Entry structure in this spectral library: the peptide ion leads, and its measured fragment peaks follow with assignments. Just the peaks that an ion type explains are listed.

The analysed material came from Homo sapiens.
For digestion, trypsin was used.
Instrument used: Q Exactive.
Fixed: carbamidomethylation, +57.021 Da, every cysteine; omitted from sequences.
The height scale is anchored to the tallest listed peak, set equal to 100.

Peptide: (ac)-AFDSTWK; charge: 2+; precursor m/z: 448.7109
114.055 11 b1
120.081 100 immonium F
129.102 19 y1-H2O
130.086 7 y1-NH3
147.113 11 y1
159.091 16 immonium W
235.108 5 internal FD-CO
261.122 1 b2
263.103 8 internal FD
333.192 9 y2
434.238 1 y3
521.273 13 y4
636.298 17 y5
783.368 6 y6
Confidence in the match: almost certain